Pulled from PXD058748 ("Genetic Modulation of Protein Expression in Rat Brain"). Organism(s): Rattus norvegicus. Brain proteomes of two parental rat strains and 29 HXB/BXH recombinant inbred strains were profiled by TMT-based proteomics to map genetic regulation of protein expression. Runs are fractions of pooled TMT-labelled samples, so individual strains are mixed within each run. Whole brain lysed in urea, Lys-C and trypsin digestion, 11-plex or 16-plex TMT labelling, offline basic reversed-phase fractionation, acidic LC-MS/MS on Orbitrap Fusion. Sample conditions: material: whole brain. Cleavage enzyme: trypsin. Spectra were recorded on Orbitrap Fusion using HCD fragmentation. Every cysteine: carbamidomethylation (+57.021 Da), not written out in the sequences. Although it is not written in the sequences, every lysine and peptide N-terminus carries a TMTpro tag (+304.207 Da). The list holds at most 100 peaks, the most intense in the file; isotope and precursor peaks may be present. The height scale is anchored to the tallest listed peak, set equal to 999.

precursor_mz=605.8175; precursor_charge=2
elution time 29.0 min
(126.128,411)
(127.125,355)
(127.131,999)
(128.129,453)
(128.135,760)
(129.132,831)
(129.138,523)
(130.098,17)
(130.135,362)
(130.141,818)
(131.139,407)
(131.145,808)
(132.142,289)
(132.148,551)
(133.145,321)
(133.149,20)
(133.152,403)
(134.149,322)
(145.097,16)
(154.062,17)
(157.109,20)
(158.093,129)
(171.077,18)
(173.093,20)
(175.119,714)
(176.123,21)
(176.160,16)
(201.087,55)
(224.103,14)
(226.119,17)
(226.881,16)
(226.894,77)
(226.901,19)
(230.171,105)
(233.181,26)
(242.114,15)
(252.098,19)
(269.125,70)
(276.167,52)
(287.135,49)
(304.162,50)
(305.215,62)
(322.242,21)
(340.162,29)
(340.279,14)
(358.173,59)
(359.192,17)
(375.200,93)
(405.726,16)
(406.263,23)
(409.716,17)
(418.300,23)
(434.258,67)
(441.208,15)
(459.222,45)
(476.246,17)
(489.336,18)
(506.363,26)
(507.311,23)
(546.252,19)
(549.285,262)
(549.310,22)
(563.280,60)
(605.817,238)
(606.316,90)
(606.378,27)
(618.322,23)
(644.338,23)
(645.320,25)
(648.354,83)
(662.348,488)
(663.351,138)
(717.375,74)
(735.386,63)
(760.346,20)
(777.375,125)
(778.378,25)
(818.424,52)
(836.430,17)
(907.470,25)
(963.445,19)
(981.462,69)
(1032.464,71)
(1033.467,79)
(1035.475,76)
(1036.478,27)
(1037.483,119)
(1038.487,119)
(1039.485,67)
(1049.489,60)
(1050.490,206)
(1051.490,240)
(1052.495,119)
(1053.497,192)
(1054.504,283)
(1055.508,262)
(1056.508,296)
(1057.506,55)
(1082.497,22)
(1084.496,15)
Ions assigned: tag reporter at 127.13, tag reporter at 129.13, tag reporter at 130.14, tag reporter at 131.15, tag reporter at 128.14, y1 at 175.12, tag reporter at 132.15, tag reporter at 129.14, y6 at 662.35, tag reporter at 128.13, tag reporter at 126.13, tag reporter at 131.14, tag reporter at 133.15, tag reporter at 130.14, tag reporter at 127.13, tag reporter at 134.15, tag reporter at 133.15, tag reporter at 132.14, b2 at 549.29, precursor^2+ at 605.82, y6 iso1 at 663.35, y1-NH3 at 158.09, y7 at 777.38, y3 at 375.20, precursor^2+ iso1 at 606.32, b3 at 648.35, b4-H2O at 717.38, b1 at 434.26, b4 at 735.39, intact tag at 305.22, y5 at 563.28, y3-NH3 at 358.17, AE internal at 201.09, b5-H2O at 818.42, y2 at 304.16, y2-NH3 at 287.14, y4-NH3 at 459.22, y7 iso1 at 778.38, b6 at 907.47, y6-NH3 at 645.32, a1 at 406.26, y6-H2O at 644.34, y1 iso1 at 176.12, y7-NH3 at 760.35, y1-H2O at 157.11, tag reporter at 133.15, TA internal at 173.09, y5-NH3 at 546.25, VSTA internal at 359.19, y4 at 476.25, b5 at 836.43, TA-CO internal at 145.10
Sequence: EDVSTAER (0.99)
Modifications: only the fixed ones
Calculated mass: 1209.6162 Da
Explained intensity: 79%
Cleavages seen: 7 of 7
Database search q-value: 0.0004